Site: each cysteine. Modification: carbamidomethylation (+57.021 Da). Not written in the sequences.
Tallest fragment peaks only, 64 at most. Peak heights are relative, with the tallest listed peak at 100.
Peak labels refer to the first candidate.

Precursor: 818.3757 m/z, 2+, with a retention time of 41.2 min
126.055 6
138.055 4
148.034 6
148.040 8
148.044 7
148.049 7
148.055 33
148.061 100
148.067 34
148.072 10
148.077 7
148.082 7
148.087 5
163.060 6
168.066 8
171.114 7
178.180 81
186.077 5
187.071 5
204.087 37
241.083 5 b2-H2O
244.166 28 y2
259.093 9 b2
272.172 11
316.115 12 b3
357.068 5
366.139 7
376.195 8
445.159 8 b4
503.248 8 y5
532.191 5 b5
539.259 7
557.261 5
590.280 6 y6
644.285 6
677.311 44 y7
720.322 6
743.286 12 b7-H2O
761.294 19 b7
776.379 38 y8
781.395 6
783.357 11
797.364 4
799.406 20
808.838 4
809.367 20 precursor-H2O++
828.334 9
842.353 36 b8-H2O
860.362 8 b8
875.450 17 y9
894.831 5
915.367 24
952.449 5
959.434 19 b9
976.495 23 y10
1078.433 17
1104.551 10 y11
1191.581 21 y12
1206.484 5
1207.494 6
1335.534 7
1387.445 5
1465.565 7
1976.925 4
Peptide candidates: {"(ac)-SEGESQTVVSSGSDPK": 0.99}
Chemical formula: C65H106N18O31; Intensity explained: 37%; Bond coverage: 11 of 15; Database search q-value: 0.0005; Protein: Nuclear receptor-binding protein (Nrbp1, Q99J45); Protein positions: 2-17; Order not fixed by the main ion series: S1-E2, G12-D14, P15-K16

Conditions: Proteolysis: trypsin. Data were collected with HCD fragmentation on Orbitrap Fusion Lumos.